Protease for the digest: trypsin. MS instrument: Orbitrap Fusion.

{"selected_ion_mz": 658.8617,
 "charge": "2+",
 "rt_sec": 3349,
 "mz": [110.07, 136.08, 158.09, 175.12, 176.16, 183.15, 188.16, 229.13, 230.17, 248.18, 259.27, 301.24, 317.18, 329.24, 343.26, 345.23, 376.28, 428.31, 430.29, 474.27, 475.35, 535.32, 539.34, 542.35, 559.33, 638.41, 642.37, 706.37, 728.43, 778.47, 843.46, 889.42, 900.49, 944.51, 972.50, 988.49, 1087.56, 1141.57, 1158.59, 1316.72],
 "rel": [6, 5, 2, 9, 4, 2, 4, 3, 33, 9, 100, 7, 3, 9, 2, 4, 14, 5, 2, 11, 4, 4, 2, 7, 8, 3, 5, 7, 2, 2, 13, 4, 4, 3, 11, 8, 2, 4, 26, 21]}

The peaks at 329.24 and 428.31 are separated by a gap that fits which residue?
Observed 99.07, residue mass 99.07, matched to valine (V).

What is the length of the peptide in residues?
Residue count: 9.

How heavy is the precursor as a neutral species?
1315.709 Da, calculated as (m/z − 1.00728) × 2.

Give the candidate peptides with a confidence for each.
[TMT6plex]-VVNWDEVAR
How sure: confident, 99%

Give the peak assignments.
y(1)+	175.12
y(3)+	345.23
y(4)+	474.27
y(7)+	889.42
y(8)+	988.49
b(1)+	329.24
b(2)+	428.31
b(3)+	542.35
b(4)+	728.43
b(5)+	843.46
b(6)+	972.50
y(1)-NH3+	158.09
y(2)-NH3+	229.13
a(1)+	301.24
a(6)+	944.51
parent+	1316.72
cleaved tag	230.17

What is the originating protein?
Superoxide dismutase [Mn] (sodA, P54375), residues 188 to 196.

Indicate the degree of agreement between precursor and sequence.
Referenced to the computed m/z of 658.8616, the error is +0.1 ppm.

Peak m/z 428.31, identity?
Ion: b(2)+. m/z: 428.31. Corresponds to the first 2 residues (VV), charge 1+.

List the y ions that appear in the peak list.
y1, y3, y4, y7 and y8.